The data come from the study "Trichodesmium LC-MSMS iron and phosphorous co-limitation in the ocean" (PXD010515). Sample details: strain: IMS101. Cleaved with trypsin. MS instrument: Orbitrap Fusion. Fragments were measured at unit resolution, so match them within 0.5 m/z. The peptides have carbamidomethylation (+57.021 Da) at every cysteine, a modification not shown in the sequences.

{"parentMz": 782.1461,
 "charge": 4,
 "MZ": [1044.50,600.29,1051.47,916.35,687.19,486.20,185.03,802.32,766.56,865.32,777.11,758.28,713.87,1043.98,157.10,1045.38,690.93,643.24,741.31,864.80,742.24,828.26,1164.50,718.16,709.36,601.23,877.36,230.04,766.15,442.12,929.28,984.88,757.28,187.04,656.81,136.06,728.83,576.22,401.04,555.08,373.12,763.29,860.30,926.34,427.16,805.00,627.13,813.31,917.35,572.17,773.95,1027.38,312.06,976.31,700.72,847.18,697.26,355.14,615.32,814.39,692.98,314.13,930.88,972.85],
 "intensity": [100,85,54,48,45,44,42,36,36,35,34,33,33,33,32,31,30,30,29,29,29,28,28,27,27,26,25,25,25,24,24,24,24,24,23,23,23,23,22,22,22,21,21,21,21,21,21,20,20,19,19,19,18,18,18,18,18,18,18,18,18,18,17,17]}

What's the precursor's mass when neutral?
A neutral mass of 3124.555 Da follows from (m/z − 1.00728) × 4.

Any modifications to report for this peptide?
No modifications to list.

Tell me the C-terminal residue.
R = arginine.

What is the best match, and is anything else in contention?
ALIEAEELGITQENVDDLKQNSDNPTIR (0.99)

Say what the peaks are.
ion	m/z
a2	157.10
b2	185.03
b4	427.16
y4	486.20
y5	600.29
y5 iso1	601.23
b6	627.13
y11(2+)	643.24
y6-H2O	697.26
y13(2+)	758.28
y7	802.32
y15(2+)	865.32
y8	916.35
y8 iso1	917.35
b9	926.34
y16(2+)	929.28
y9-NH3	1027.38
y18(2+)	1043.98
y9	1044.50
y9 iso1	1045.38

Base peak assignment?
The signal at m/z 1044.50 is annotated y9: the last 9 residues (QNSDNPTIR), charge 1+.

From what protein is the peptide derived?
Extracellular solute-binding protein, family 3 (Tery_1998, Q113S7), residues 250 to 277.

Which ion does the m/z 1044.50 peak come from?
m/z 1044.50 is due to y9, that is, the last 9 residues (QNSDNPTIR), charge 1+.